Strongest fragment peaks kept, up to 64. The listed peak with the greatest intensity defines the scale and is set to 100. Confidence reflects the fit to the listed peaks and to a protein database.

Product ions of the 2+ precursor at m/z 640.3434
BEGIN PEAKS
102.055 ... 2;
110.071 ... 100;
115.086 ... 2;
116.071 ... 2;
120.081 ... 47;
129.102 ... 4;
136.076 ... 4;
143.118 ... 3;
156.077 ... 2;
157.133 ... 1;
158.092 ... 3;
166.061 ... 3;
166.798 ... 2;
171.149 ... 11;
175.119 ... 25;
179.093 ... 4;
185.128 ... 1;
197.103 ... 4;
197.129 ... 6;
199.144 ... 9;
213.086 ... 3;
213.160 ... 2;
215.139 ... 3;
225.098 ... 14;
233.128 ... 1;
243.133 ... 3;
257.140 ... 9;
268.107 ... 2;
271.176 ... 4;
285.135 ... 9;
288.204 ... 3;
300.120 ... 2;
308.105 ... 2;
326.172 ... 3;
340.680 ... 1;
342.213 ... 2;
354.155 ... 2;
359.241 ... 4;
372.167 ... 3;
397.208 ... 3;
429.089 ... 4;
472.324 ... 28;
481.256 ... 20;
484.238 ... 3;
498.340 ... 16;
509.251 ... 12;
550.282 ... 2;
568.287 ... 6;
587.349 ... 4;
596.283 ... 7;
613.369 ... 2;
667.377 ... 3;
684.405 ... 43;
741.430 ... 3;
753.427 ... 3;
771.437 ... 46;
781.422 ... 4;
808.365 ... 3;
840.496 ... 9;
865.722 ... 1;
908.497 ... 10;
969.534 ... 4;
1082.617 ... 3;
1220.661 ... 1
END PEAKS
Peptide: (-17.03)-QIFHSPDLAIR (secure)
Modifications: cyclisation to pyroglutamate on the N-terminus; Chemical formula: C59H90N16O16; Matched intensity: 79%; Protein match: Plasma protease C1 inhibitor (SERPING1, P05155); Protein positions: 223-233; Observed mass: 1278.672 Da; Order taken from the database: Q1-F3
Ions assigned:
BEGIN PEAKS
102.055 ... 2 "?";
110.071 ... 100 "immonium H";
115.086 ... 2 "?";
116.071 ... 2 "?";
120.081 ... 47 "immonium F";
129.102 ... 4 "?";
136.076 ... 4 "?";
143.118 ... 3 "?";
156.077 ... 2 "?";
157.133 ... 1 "internal LA-CO";
158.092 ... 3 "y1-NH3";
166.061 ... 3 "?";
166.798 ... 2 "?";
171.149 ... 11 "?";
175.119 ... 25 "y1";
179.093 ... 4 "?";
185.128 ... 1 "internal LA";
197.103 ... 4 "internal HS-CO";
197.129 ... 6 "a2";
199.144 ... 9 "?";
213.086 ... 3 "internal PD";
213.160 ... 2 "?";
215.139 ... 3 "?";
225.098 ... 14 "internal HS";
233.128 ... 1 "?";
243.133 ... 3 "?";
257.140 ... 9 "internal FH-CO";
268.107 ... 2 "?";
271.176 ... 4 "y2-NH3";
285.135 ... 9 "internal FH";
288.204 ... 3 "y2";
300.120 ... 2 "internal SPD";
308.105 ... 2 "?";
326.172 ... 3 "internal PDL";
340.680 ... 1 "?";
342.213 ... 2 "y3-NH3";
354.155 ... 2 "internal FHS-H2O";
359.241 ... 4 "y3";
372.167 ... 3 "internal FHS";
397.208 ... 3 "internal PDLA";
429.089 ... 4 "?";
472.324 ... 28 "y4";
481.256 ... 20 "a4";
484.238 ... 3 "?";
498.340 ... 16 "?";
509.251 ... 12 "b4";
550.282 ... 2 "?";
568.287 ... 6 "a5";
587.349 ... 4 "y5";
596.283 ... 7 "b5";
613.369 ... 2 "?";
667.377 ... 3 "y6-NH3";
684.405 ... 43 "y6";
741.430 ... 3 "?";
753.427 ... 3 "y7-H2O";
771.437 ... 46 "y7";
781.422 ... 4 "?";
808.365 ... 3 "b7";
840.496 ... 9 "?";
865.722 ... 1 "?";
908.497 ... 10 "y8";
969.534 ... 4 "?";
1082.617 ... 3 "?";
1220.661 ... 1 "?"
END PEAKS

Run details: The specimen is from Homo sapiens. Precursors were fragmented using HCD.